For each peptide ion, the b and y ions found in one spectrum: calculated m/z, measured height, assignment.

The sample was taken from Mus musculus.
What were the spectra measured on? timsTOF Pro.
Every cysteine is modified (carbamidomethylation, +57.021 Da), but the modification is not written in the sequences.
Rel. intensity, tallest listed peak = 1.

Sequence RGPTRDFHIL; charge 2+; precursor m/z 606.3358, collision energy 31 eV
(382.245,1.00)(y3) (529.313,0.94)(y4) (568.331,0.36)(b5) (644.340,0.72)(y5) (683.358,0.73)(b6)
(830.427,0.49)(b7) (901.489,0.33)(y7) (967.486,0.41)(b8) (998.542,0.19)(y8) (1055.563,0.80)(y9)

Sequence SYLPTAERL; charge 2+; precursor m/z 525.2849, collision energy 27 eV
(364.187,0.39)(b3) (417.246,0.47)(y3) (488.283,0.25)(y4) (589.330,0.38)(y5) (633.324,0.43)(b6)
(686.383,1.00)(y6) (799.467,0.24)(y7) (962.531,0.14)(y8)

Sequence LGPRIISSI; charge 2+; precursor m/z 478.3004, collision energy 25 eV
(306.166,0.81)(y3) (419.250,0.90)(y4) (424.267,0.31)(b4) (537.351,0.28)(b5) (650.435,0.98)(b6)
(688.435,0.18)(y6) (737.467,0.73)(b7) (785.488,1.00)(y7) (824.499,0.41)(b8) (842.509,0.45)(y8)

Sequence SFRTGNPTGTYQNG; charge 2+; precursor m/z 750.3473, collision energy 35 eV
(318.141,0.57)(y3) (391.209,0.51)(b3) (481.204,0.63)(y4) (549.278,0.28)(b5) (582.252,0.48)(y5)
(639.273,0.23)(y6) (663.321,0.94)(b6) (740.321,0.06)(y7) (837.374,1.00)(y8) (861.421,0.60)(b8)
(918.443,0.49)(b9) (951.417,0.34)(y9) (1008.438,0.06)(y10) (1019.490,0.39)(b10)

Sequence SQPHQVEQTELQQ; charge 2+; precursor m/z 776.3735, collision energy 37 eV
(388.219,0.75)(y3) (450.210,0.98)(b4) (517.262,0.80)(y4) (578.268,0.43)(b5) (618.309,0.72)(y5)
(677.337,0.85)(b6) (746.368,0.88)(y6) (806.379,0.93)(b7) (875.411,0.88)(y7) (934.438,0.70)(b8)
(1035.485,1.00)(b9)

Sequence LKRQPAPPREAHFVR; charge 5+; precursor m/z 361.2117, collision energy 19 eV
(315.180,0.77)(y5 2+) (347.722,0.64)(b6 2+) (421.256,0.59)(y3) (457.751,0.56)(y7 2+) (506.278,0.55)(y8 2+)
(526.346,0.54)(b4) (554.804,0.74)(y9 2+) (558.315,1.00)(y4) (590.323,0.46)(y10 2+) (622.865,0.49)(b11 2+)
(629.352,0.34)(y5) (638.849,0.63)(y11 2+) (758.394,0.72)(y6)

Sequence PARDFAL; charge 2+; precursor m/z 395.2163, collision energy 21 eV
(325.198,0.27)(b3) (440.225,0.38)(b4) (587.294,0.89)(b5) (621.336,0.24)(y5) (658.331,0.93)(b6)
(692.373,1.00)(y6)